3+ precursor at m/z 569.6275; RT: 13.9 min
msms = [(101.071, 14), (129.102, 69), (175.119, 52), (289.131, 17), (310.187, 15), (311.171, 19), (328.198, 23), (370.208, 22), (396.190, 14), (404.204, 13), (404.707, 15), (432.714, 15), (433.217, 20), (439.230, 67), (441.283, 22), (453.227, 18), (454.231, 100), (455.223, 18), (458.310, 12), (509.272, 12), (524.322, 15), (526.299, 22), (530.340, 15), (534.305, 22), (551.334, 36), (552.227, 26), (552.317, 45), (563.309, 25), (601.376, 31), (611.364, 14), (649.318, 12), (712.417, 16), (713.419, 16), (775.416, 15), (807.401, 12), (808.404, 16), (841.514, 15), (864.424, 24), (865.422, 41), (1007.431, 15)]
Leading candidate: KEEYVQDDVALNRK
Confidence: 0.90
Modifications: none | Protein: DNA gyrase subunit B (gyrB, B2URM5) | Residues: 576-589 | Residues whose order the peaks leave open: K1-V5, Q6-D8, L11-K14
Annotation:
y1-H2O+ 129.102
y5+ 601.376
y4+ 530.340
b8+ 1007.431
imm(Q) 101.071
b5+ 649.318
Another precursor seems to contribute: RPPIFTKGPEDYKR (3+), giving y1+ 175.119, b5+ 611.364, b6+ 712.417, y6+ 807.401, y7+ 864.424

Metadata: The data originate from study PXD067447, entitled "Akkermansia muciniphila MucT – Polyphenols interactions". Sample source (organism): Akkermansia muciniphila ATCC BAA-835. Peptides were produced with trypsin as the protease. Precursors were fragmented using HCD; instrument: Orbitrap Exploris 480.